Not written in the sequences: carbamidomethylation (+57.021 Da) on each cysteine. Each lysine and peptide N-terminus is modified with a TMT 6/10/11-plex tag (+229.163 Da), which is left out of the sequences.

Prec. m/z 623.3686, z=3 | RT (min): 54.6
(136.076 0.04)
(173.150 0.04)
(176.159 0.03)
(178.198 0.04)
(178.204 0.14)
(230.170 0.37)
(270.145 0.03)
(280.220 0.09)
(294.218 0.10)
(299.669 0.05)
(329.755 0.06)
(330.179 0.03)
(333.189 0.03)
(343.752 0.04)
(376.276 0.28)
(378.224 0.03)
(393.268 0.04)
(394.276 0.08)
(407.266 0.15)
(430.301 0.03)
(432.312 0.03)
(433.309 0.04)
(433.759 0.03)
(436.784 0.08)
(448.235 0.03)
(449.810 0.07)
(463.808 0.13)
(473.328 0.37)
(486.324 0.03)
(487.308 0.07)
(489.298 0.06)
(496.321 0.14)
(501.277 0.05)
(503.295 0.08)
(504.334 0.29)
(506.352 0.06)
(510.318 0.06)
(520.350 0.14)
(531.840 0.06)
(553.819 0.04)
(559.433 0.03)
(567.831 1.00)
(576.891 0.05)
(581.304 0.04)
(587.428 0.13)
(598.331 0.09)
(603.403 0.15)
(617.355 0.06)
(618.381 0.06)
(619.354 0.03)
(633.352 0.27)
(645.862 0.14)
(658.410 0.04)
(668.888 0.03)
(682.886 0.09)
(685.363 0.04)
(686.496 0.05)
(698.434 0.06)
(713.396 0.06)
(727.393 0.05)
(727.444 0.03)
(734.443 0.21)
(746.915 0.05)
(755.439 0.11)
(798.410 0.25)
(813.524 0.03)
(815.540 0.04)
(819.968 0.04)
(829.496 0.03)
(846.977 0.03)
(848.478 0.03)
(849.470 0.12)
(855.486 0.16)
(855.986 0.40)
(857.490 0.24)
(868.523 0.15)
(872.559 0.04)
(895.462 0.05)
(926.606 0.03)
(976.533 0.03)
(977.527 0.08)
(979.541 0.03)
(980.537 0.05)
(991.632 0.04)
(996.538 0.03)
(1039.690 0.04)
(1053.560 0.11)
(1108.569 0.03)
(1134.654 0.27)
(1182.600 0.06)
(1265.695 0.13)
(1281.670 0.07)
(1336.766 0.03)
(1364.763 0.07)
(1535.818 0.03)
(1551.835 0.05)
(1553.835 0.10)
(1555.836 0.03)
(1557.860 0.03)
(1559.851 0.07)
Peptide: KVEGFDMVQK [confident, 99%]
Modifications: only the fixed ones; Formula: C76[13C]12H145N16[15N]3O22S; Error: -0.3 ppm; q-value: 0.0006; Protein match: Perilipin-2 (Plin2, P43883); Location: 202-211; Measured neutral mass: 1867.084 Da; Order not fixed by the main ion series: none
Fragment ions: 230.170 intact tag | 294.218 b1^2 | 343.752 b2^2 | 376.276 y1 | 436.784 b4^2 | 486.324 y2-18 | 487.308 y2-17 | 504.334 y2 | 510.318 b5^2 | 559.433 a1 | 567.831 b6^2 | 587.428 b1 | 603.403 y3 | 633.352 b7^2 | 682.886 b8^2 | 686.496 b2 | 734.443 y4 | 746.915 b9^2 | 815.540 b3 | 849.470 y5 | 872.559 b4 | 996.538 y6 | 1053.560 y7 | 1134.654 b6 | 1182.600 y8 | 1265.695 b7 | 1281.670 y9 | 1336.766 a8 | 1364.763 b8

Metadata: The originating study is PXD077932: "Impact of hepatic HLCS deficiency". Taxonomy: Mus musculus. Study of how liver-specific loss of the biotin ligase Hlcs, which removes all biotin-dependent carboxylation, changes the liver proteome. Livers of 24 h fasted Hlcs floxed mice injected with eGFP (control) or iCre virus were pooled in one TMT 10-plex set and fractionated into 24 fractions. Sample details: run type: fraction series; material: liver; genotype: Hlcs floxed; time: 24 h fasted; tmt mix: eGFP-injected control and iCre-injected Hlcs liver knockout; fraction: 10. Digestion: trypsin. Spectra were acquired by HCD fragmentation; the instrument was Orbitrap Fusion Lumos.